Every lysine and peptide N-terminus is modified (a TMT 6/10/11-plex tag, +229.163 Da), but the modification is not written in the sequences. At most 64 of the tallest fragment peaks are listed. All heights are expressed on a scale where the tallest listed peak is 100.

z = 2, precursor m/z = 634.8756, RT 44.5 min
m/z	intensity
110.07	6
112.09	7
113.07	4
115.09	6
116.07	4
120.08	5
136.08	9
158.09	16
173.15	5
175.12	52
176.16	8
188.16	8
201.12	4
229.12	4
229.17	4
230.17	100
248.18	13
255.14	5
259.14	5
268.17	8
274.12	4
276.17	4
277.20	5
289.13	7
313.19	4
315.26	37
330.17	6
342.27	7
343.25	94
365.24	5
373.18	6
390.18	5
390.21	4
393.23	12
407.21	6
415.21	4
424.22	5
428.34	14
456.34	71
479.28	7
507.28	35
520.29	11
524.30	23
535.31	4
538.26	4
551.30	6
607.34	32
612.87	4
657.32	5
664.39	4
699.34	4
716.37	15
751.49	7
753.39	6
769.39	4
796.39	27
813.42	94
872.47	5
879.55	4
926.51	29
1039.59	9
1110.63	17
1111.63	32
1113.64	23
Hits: {"LLPPTQNTR": "99%"}
PTMs: only the fixed ones
Chemical formula: C53[13C]4H98N15[15N]O16
Error: -6.7 ppm
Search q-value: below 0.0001
Protein's organism: Equus caballus
Order not shown by the fragments: P4-T5
Peak labels: 112.09 Imm-R-NH3, 158.09 y1-NH3, 175.12 y1, 230.17 intact tag, 259.14 y2-NH3, 276.17 y2, 315.26 a1, 343.25 b1, 373.18 y3-NH3, 390.21 y3, 407.21 y7 2+, 424.22 internal PPTQ, 428.34 a2, 456.34 b2, 538.26 internal PPTQN, 699.34 y6-NH3, 716.37 y6, 751.49 b5, 796.39 y7-NH3, 813.42 y7, 879.55 b6, 926.51 y8

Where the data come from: Material from Equus caballus was analysed. Recorded for this sample: strain: Warmblood; material: gluteus medius muscle; mixed groups: myofibrillar myopathy and control horses in one TMT10 set; extract: RIPA buffer protein extract, tryptic peptides. Digested with trypsin. MS/MS acquired on Q Exactive HF.